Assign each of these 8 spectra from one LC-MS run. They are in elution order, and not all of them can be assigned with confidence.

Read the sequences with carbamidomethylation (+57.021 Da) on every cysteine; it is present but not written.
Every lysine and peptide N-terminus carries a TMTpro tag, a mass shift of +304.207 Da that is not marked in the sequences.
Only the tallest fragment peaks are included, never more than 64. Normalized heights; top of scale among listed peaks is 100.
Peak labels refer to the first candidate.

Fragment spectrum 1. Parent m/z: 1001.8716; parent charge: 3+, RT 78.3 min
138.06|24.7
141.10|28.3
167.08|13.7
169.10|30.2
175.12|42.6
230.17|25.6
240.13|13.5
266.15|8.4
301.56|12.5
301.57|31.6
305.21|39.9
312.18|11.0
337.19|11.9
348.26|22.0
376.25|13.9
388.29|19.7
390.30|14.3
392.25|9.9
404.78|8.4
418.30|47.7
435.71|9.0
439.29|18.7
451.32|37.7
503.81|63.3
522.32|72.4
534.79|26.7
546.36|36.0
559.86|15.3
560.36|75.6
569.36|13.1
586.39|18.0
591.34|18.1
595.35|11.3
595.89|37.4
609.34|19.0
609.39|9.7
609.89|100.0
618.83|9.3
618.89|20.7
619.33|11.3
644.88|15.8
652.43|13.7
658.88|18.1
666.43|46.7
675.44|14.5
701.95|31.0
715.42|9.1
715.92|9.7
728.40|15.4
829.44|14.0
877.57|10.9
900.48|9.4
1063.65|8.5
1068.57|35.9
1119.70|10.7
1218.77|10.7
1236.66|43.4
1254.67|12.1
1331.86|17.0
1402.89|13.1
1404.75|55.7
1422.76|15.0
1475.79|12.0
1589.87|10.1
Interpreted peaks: 175.12 [y1 +R], 312.18 [y2 +H], 522.32 [y4 +PL], 376.25 [b1 +A], 404.78 [b2(2+) +K], 609.34 [b5(2+) +S(ph)EL], 658.88 [b6(2+) +V], 715.42 [b7(2+) +L], 591.34 [y5-98], 728.40 [y6-98], 829.44 [y7-98], 900.48 [y8-98], 1068.57 [y10-98], 534.79 [y10-98(2+)], 1236.66 [y12-98], 618.83 [y12-98(2+)], 1404.75 [y14-98], 1475.79 [y15-98], 877.57 [b3-98], 439.29 [b3-98(2+)], 503.81 [b4-98(2+)], 1119.70 [b5-98], 560.36 [b5-98(2+)], 1218.77 [b6-98], 609.89 [b6-98(2+)], 1331.86 [b7-98], 666.43 [b7-98(2+)], 1402.89 [b8-98], 701.95 [b8-98(2+)], 348.26 [a1], 141.10 [int(AP-28)], 169.10 [int(AP)], 240.13 [int(APA)], 266.15 [int(PAP)], 337.19 [int(APAP)], 305.21 [cleaved tag], 619.33 [y12-98(2+) M+1], 715.92 [b7(2+) M+1]
Rank 1: AKS(ph)ELVLAPAPAPAATHS(ph)PLHR isolated at M+1
Assignment confidence: good, 95%
Also possible: none
Modified residues: phosphorylation on S3 and phosphorylation on S18; Molecular formula: C116[13C]14H216N32[15N]4O40P2; Calculated monoisotopic mass: 3001.5801 Da; From protein: Sphingosine kinase 2 (Sphk2, Q9JIA7)

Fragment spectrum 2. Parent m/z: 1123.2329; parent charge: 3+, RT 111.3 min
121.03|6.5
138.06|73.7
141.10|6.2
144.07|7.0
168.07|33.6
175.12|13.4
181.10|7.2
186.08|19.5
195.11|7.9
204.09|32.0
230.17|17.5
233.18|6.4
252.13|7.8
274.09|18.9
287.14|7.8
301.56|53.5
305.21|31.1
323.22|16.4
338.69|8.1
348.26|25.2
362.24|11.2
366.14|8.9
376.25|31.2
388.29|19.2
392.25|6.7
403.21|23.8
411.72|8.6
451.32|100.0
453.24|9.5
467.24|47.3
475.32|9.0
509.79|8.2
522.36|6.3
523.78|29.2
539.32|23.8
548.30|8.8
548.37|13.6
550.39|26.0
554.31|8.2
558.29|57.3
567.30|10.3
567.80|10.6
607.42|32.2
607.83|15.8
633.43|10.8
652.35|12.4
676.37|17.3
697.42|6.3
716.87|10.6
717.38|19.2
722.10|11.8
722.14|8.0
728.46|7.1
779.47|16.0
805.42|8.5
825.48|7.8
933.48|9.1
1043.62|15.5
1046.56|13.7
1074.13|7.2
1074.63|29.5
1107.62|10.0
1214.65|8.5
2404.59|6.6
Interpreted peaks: 175.12 [y1 +R], 607.42 [y2 +K], 392.25 [b1 +S], 676.37 [b3 +HF], 338.69 [b3(2+)], 805.42 [b4 +E], 403.21 [b4(2+)], 933.48 [b5 +Q], 467.24 [b5(2+)], 1046.56 [y15-98(2+)], 305.21 [cleaved tag]
Rank 1: SHFEQWGT(ph)LTDCVVMRDPNTKR isolated at M+2
Assignment confidence: speculative, 30%
Also possible: SHFEQWGTLT(ph)DCVVMRDPNTKR isolated at M+2 [speculative, 25%]; SHFEQWGTLTDCVVMRDPNT(ph)KR isolated at M+2 [speculative, 10%]; anything else [speculative, 35%]

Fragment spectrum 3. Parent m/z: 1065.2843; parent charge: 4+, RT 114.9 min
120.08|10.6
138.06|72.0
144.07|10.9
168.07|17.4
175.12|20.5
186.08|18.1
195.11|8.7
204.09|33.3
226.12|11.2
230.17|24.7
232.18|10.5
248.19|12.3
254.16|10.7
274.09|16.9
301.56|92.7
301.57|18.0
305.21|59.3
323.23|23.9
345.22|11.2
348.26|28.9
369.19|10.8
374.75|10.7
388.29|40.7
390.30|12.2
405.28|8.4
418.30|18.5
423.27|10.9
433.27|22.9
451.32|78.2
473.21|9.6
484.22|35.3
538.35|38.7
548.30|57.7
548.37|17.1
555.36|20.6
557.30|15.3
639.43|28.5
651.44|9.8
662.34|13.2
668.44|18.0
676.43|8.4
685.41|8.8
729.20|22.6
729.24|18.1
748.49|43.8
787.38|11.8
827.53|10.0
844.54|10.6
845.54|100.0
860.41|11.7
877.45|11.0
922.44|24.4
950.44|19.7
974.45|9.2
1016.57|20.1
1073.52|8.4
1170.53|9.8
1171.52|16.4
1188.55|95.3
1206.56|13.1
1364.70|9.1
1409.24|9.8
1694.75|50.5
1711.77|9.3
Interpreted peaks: 451.32 [y1 +K], 538.35 [y2 +S], 651.44 [y3 +L], 748.49 [y4 +P], 374.75 [y4(2+)], 845.54 [y5 +P], 423.27 [y5(2+)], 639.43 [y6(2+) +K], 433.27 [b1 +Q], 548.30 [b2 +D], 662.34 [b3 +N], 1170.53 [b24(3+)], 827.53 [y5-18], 860.41 [b5-98], 974.45 [b6-98], 1073.52 [b7-98], 1188.55 [b8-98], 405.28 [a1], 369.19 [int(DPR)], 484.22 [int(DPRD)], 120.08 [imm. F], 305.21 [cleaved tag]
Rank 1: QDNES(ph)NVDPRDDVFGYPQQFEDKPPLSK isolated at M+1
Assignment confidence: good, 85%
Also possible: anything else [speculative, 15%]
Modified residues: phosphorylation on S5; Molecular formula: C166[13C]21H286N41[15N]6O63P; Calculated monoisotopic mass: 4256.0885 Da; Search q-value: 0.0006; From protein: Ubiquitin carboxyl-terminal hydrolase 9X (Usp9x, P70398)

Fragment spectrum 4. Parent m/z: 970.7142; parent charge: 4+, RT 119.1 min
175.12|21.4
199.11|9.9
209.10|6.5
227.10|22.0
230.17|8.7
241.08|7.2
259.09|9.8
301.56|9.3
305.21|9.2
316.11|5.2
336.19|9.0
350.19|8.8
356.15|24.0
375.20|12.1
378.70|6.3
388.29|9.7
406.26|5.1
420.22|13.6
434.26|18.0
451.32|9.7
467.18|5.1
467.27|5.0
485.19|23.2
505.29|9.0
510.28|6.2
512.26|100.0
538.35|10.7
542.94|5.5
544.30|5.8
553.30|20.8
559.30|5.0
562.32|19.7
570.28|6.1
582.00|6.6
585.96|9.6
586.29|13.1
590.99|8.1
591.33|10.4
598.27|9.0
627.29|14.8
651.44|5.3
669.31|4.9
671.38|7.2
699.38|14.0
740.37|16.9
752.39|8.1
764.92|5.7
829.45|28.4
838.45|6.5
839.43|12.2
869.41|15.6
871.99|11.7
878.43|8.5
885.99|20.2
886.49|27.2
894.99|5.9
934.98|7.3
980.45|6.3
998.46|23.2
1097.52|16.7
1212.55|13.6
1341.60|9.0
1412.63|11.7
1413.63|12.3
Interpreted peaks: 175.12 [y1 +R], 375.20 [y3 +AE], 512.26 [y4 +H], 627.29 [y5 +D], 740.37 [y6 +I], 869.41 [y7 +E], 998.46 [y8 +E], 1097.52 [y9 +V], 1212.55 [y10 +D], 1341.60 [y11 +E], 1412.63 [y12 +A], 434.26 [b1 +E], 505.29 [b2 +A], 562.32 [b3 +G], 699.38 [b4 +H], 350.19 [b4(2+)], 378.70 [b5(2+) +G], 542.94 [b9(3+)], 878.43 [b10(2+) +E], 585.96 [b10(3+)], 934.98 [b11(2+) +I], 980.45 [y8-18], 544.30 [b3-18], 839.43 [b6-98], 420.22 [b6-98(2+)], 764.92 [b9-98(2+)], 829.45 [b10-98(2+)], 885.99 [b11-98(2+)], 406.26 [a1], 671.38 [a4], 199.11 [int(PE-28)], 209.10 [int(HA)], 227.10 [int(PE)], 241.08 [int(EE-18)], 259.09 [int(EE)], 316.11 [int(AED)], 356.15 [int(PEE)], 485.19 [int(PEEE)], 598.27 [int(PEEEL)], 669.31 [int(PEEELA)], 305.21 [cleaved tag], 586.29 [b10(3+) M+1], 886.49 [b11-98(2+) M+1], 1413.63 [y12 M+1]
Rank 1: EAGHGT(ph)QKEEIPEEELAEDVEEIDHAER isolated at M+2
Assignment confidence: firm, 99%
Also possible: none
Modified residues: phosphorylation on T6; Molecular formula: C148[13C]14H256N39[15N]4O64P; Calculated monoisotopic mass: 3876.8188 Da; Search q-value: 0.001; From protein: Plasma membrane calcium-transporting ATPase 1 (Atp2b1, G5E829)

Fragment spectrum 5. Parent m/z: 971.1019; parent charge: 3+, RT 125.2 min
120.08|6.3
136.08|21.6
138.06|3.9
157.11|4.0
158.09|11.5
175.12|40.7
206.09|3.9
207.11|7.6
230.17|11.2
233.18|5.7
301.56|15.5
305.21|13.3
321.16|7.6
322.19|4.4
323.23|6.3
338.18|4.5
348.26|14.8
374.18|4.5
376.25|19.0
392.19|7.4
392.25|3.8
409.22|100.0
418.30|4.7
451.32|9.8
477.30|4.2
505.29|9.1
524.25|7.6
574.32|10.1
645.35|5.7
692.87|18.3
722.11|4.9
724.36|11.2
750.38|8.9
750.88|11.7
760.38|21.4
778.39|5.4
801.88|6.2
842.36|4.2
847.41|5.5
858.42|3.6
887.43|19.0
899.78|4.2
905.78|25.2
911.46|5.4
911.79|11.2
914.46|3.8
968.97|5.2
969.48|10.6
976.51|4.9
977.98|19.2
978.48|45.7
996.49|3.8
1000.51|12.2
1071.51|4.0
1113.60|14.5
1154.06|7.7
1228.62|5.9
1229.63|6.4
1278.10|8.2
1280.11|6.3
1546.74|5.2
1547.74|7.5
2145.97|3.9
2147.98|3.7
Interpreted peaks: 175.12 [y1 +R], 338.18 [y2 +Y], 409.22 [y3 +A], 524.25 [y4 +D], 724.36 [y6 +SI], 887.43 [y7 +Y], 1000.51 [y8 +L], 1113.60 [y9 +L], 1228.62 [y10 +D], 692.87 [y11(2+) +R], 750.38 [y12(2+) +D], 376.25 [b1 +A], 505.29 [b2 +E], 157.11 [y1-18], 158.09 [y1-17], 321.16 [y2-17], 392.19 [y3-17], 977.98 [y17-98(2+)], 574.32 [b3-98], 645.35 [b4-98], 760.38 [b5-98], 847.41 [b6-98], 348.26 [a1], 477.30 [a2], 136.08 [imm. Y], 305.21 [cleaved tag], 750.88 [y12(2+) M+1], 978.48 [y17-98(2+) M+1], 1229.63 [y10 M+1]
Rank 1: AES(ph)ADSLGS(ph)EDRDLLYSIDAYR isolated at M+1
Assignment confidence: fair, 70%
Also possible: AES(ph)ADS(ph)LGSEDRDLLYSIDAYR isolated at M+1 [speculative, 25%]
From protein: Anillin (Anln, Q8K298)

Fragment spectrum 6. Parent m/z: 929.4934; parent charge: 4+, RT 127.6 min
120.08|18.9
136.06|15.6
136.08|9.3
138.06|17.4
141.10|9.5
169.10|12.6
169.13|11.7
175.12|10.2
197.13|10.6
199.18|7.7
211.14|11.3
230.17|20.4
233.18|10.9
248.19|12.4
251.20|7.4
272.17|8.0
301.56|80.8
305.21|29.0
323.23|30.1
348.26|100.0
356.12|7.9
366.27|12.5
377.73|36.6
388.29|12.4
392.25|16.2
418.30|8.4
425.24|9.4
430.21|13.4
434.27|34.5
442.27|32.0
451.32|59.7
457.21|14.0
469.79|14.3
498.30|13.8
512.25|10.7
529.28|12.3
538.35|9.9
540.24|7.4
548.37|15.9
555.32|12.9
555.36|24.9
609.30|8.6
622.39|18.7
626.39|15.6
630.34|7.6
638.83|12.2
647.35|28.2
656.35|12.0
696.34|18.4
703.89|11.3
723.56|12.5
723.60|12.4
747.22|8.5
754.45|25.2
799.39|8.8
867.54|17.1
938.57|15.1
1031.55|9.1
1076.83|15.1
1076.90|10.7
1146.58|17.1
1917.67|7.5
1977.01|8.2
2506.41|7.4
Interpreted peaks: 451.32 [y1 +K], 622.39 [y3 +GN], 1031.55 [y8], 1146.58 [y9 +N(deam)], 630.34 [y10(2+) +I], 442.27 [b1 +H], 555.36 [b2 +I], 626.39 [b3 +A], 754.45 [b4 +Q], 377.73 [b4(2+)], 867.54 [b5 +L], 434.27 [b5(2+)], 938.57 [b6 +A], 469.79 [b6(2+)], 498.30 [b7(2+) +G], 555.32 [b8(2+) +N], 696.34 [b10(2+) +S(ph)D], 647.35 [b10-98(2+)], 703.89 [b11-98(2+)], 430.21 [int(PAFN)], 529.28 [int(PAFNV)], 120.08 [imm. F], 305.21 [cleaved tag]
Rank 1: HIAQLAGNS(ph)DLILPVPAFNVIN(deam)GGSHAGNK isolated at M+1
Assignment confidence: good, 90%
Also possible: none
Modified residues: phosphorylation on S9 and deamidation on N22; Molecular formula: C150[13C]14H264N41[15N]4O50P; Calculated monoisotopic mass: 3712.9587 Da; From protein: Gamma-enolase (Eno2, P17183)

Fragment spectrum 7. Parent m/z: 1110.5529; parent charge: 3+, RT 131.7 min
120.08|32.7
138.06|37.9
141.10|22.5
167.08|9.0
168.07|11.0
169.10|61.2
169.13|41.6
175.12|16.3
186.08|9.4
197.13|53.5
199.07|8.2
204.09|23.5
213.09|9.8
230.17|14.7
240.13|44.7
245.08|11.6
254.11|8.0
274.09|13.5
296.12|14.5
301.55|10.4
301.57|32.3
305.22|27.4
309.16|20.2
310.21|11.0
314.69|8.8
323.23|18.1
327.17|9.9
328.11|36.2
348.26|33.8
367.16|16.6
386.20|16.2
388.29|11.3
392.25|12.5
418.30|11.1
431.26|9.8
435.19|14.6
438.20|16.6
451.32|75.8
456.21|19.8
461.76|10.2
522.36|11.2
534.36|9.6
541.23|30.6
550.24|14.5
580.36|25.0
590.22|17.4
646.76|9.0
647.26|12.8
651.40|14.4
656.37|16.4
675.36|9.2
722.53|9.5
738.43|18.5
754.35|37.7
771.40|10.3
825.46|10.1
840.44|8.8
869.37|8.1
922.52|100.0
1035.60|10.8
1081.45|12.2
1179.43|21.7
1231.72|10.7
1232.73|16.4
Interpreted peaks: 451.32 [y1 +K], 580.36 [y2 +E], 651.40 [y3 +A], 738.43 [y4 +S], 825.46 [y5 +S], 922.52 [y6 +P], 461.76 [y6(2+)], 1035.60 [y7 +I], 1231.72 [y9 +PV], 431.26 [b2-98], 754.35 [b5-98], 869.37 [b6-98], 1179.43 [b8-18], 240.13 [int(PAA)], 310.21 [int(PVI)], 327.17 [int(PAAS)], 456.21 [int(PAASE)], 120.08 [imm. F], 305.22 [cleaved tag], 1232.73 [y9 M+1]
Rank 1: GS(ph)GS(ph)VDETLFALPAASEPVIPSSAEK isolated at M+2
Assignment confidence: good, 90%
Also possible: none
Modified residues: phosphorylation on S2 and phosphorylation on S4; Molecular formula: C128[13C]14H231N29[15N]4O53P2; Calculated monoisotopic mass: 3326.6221 Da; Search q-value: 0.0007; From protein: Reticulon-4 (Rtn4, Q99P72)

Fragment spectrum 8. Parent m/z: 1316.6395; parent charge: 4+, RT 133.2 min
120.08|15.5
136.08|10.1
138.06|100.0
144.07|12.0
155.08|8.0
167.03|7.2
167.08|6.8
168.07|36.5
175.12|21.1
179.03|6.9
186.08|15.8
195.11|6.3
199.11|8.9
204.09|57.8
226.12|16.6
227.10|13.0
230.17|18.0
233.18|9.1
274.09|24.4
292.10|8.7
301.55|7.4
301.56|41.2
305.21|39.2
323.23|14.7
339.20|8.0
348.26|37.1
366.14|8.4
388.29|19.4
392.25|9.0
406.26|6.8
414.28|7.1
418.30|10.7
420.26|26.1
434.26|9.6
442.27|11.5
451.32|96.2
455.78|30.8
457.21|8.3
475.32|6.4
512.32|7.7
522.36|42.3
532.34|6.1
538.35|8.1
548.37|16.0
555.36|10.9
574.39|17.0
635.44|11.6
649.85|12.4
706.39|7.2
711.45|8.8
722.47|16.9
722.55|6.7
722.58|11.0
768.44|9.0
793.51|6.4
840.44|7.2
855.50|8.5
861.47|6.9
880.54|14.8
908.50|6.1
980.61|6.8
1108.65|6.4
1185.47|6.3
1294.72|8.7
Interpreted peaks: 451.32 [y1 +K], 768.44 [y4 +TSE], 475.32 [b2 +GL], 574.39 [b3 +V], 711.45 [b4 +H], 420.26 [b5(2+) +Q], 455.78 [b6(2+) +A], 512.32 [b7(2+) +I], 649.85 [b9(2+) +CN(deam)], 706.39 [b10(2+) +L], 908.50 [y6-64], 861.47 [b13-98(2+)], 136.08 [imm. Y], 305.21 [cleaved tag]
Rank 1: GLVHQAICN(deam)LNIT(ph)LPIY(ph)AKESESDQEPEEEIGM(ox)TSEK isolated at M+1
Assignment confidence: good, 85%
Also possible: anything else [speculative, 15%]
Modified residues: deamidation on N9, phosphorylation on T13, phosphorylation on Y17 and oxidation on M33; Molecular formula: C202[13C]21H362N48[15N]6O82P2S2; Calculated monoisotopic mass: 5261.5260 Da; From protein: Ankyrin-2 (Ank2, Q8C8R3)

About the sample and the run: The sample was taken from Mus musculus. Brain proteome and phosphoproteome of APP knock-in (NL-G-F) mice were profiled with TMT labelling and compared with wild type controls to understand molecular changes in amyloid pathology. Digestion of the proteins employed trypsin. MS/MS on Q Exactive HF, fragmentation by HCD.